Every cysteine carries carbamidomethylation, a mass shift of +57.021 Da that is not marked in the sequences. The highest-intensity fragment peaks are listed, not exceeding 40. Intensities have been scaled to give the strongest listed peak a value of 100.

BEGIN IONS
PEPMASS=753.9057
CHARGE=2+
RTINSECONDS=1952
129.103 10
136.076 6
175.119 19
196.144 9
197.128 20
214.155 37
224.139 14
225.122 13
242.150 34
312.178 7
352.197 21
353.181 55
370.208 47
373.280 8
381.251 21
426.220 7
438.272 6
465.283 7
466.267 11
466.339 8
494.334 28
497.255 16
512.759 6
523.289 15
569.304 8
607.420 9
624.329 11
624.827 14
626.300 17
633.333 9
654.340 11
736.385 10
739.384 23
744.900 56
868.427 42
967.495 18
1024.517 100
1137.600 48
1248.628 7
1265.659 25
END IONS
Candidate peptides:
- QLQIGVELEANHR (confident, 99%)
Calculated monoisotopic mass: 1505.7950 Da
Mass error: +1.2 ppm
Cleavages seen: 11 of 12
From protein: Uncharacterized protein (PSYICH_LOCUS6138, A0A9P0CTA2)
Location: 238-250
Species: Psylliodes chrysocephalus
Precursor neutral mass: 1505.797 Da
Order not shown by the fragments: Q1-L2
Labelled peaks: 1024.517 [y9], 744.900 [precursor-H2O++], 353.181 [b3-NH3], 1137.600 [y10], 370.208 [b3], 868.427 [y7], 214.155 [a2], 242.150 [b2], 1265.659 [y11], 739.384 [y6], 352.197 [b3-H2O], 175.119 [y1], 967.495 [y8], 626.300 [y5], 497.255 [y4], 523.289 [b5-NH3], 224.139 [b2-H2O], 624.827 [y11-H2O++ isotope], 225.122 [b2-NH3], 466.267 [b4-NH3], 624.329 [y11-H2O++], 633.333 [y11++], 569.304 [y10++], 312.178 [y2], 426.220 [y3], 1248.628 [y11-NH3], 465.283 [b4-H2O], 512.759 [y9++]

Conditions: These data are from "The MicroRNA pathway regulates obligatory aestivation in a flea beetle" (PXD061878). The analysed material came from Psylliodes chrysocephalus. Sample details: material: whole body, adult females (pool of 4). Enzymatic digestion was performed using trypsin. Run on Q Exactive, fragmented with HCD.